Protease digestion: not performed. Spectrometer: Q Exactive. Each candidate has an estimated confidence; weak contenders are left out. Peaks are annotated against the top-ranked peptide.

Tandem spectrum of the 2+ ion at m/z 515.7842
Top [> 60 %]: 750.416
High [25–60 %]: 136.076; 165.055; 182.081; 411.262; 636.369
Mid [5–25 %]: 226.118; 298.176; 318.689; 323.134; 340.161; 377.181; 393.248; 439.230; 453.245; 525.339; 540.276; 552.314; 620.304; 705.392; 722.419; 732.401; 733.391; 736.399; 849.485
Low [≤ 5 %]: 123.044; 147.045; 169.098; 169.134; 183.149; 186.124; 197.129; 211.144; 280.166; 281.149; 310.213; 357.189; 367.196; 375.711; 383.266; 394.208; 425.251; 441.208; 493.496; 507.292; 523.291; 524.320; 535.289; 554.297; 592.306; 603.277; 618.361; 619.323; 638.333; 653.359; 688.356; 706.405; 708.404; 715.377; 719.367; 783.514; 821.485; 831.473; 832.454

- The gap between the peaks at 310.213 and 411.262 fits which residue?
  The spacing comes out at 101.049. That corresponds to threonine (T), residue mass 101.048.

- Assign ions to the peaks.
  182.081: y1; 281.149: y2; 620.304: y5; 211.144: b2; 310.213: b3; 411.262: b4; 636.369: b6; 750.416: b7; 849.485: b8; 377.181: y3-H2O; 603.277: y5-NH3; 393.248: b4-H2O; 618.361: b6-H2O; 732.401: b7-H2O; 733.391: b7-NH3; 831.473: b8-H2O; 832.454: b8-NH3; 183.149: a2; 383.266: a4; 722.419: a7; 821.485: a8; 169.134: internal PV-CO; 197.129: internal PV; 226.118: internal PQ; 280.166: internal PVT-H2O; 298.176: internal PVT; 340.161: internal PQN; 439.230: internal PQNV; 441.208: internal TPQN; 523.291: internal PVTPQ; 136.076: imm Y

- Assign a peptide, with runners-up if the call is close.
  #1 IPVTPQNVY [0.90]
#2 PIVTPQNVY [0.05]